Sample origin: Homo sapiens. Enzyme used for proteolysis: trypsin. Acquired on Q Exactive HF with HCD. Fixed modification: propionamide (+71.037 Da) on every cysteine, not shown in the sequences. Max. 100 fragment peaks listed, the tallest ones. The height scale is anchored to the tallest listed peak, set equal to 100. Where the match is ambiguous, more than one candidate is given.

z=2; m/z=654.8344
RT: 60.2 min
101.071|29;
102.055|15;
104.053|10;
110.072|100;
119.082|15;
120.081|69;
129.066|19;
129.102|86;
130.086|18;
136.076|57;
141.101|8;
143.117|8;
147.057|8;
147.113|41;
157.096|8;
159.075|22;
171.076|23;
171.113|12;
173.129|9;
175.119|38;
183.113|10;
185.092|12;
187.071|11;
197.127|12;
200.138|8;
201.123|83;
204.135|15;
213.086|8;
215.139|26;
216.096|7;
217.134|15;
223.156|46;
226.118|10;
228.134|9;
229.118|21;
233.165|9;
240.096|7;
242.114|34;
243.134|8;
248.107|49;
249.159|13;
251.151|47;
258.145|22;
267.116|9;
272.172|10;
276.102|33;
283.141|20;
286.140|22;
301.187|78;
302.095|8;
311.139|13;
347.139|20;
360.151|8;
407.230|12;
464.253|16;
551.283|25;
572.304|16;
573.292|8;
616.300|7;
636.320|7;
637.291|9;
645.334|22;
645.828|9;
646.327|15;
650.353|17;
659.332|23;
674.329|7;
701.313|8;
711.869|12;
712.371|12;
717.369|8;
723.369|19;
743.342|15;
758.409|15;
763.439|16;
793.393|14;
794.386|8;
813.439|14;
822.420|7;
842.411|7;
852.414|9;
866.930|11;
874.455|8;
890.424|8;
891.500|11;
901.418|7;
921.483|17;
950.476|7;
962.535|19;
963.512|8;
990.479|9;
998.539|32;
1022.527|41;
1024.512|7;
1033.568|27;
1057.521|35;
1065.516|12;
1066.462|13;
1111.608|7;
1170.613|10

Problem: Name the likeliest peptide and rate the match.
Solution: TCAAQLVSYPGK
Estimated confidence: confident, 99%

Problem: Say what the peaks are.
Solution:
101.071 → Imm-Q
129.102 → y1-H2O
130.086 → y1-NH3
136.076 → Imm-Y
147.113 → y1
204.135 → y2
248.107 → a2
276.102 → b2
301.187 → y3
347.139 → b3
464.253 → y4
551.283 → y5
645.828 → p-H2O(2+)
646.327 → p-NH3(2+)
650.353 → y6
763.439 → y7
891.500 → y8
962.535 → y9
990.479 → b9-H2O
1033.568 → y10

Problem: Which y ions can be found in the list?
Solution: y1, y2, y3, y4, y5, y6, y7, y8, y9 and y10.

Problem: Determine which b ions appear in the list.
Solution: b2 and b3.

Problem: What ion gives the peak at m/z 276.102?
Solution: The ion b2 gives the peak at m/z 276.102; it corresponds to the first 2 residues (TC), charge 1+.

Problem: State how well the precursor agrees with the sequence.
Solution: That is an error of -0.1 ppm, since the calculated m/z is 654.8345.